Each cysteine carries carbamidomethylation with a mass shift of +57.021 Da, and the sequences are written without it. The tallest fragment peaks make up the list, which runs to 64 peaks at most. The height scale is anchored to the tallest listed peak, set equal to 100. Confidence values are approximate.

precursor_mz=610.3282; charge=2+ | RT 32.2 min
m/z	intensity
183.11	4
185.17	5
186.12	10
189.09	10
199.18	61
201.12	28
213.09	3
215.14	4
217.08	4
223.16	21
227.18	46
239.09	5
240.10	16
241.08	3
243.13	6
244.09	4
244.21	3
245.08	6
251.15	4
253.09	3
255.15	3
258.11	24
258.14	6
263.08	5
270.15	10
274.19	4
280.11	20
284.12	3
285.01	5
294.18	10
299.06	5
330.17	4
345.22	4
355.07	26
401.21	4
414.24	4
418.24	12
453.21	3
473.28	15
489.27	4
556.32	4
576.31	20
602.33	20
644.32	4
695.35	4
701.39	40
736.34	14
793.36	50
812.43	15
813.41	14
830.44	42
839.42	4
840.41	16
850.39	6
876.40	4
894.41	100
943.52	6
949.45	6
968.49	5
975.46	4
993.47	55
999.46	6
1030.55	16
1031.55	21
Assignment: LLVTGCSAGSVR (high, 99%)
Formula: C50H90N16O17S
Theoretical neutral mass: 1218.6391 Da
Precursor mass error: +2.3 ppm
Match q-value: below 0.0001
Protein match: Uncharacterized protein (LMXM_32_0950, E9B3S8)
Residues: 194-205
Species: Leishmania mexicana
Peak labels: 274.19 (y2), 418.24 (y4), 489.27 (y5), 576.31 (y6), 736.34 (y7), 793.36 (y8), 894.41 (y9), 993.47 (y10), 227.18 (b2), 401.21 (y4-17), 876.40 (y9-18), 975.46 (y10-18), 199.18 (a2), 183.11 (int(VT-18)), 201.12 (int(VT)), 258.14 (int(VTG))

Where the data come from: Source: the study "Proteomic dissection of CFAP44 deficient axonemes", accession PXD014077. The sample was obtained from Leishmania mexicana MHOM/GT/2001/U1103. Experimental condition: strain: MHOM/GT/2001/U1103 Cas9 T7; material: flagellar skeletons (axonemes) of promastigotes; genotype: parental (Cas9 T7); extract: detergent- and salt-insoluble flagellar skeleton fraction. The protease here was trypsin. The mass spectrometer used was Q Exactive, with HCD as the fragmentation method.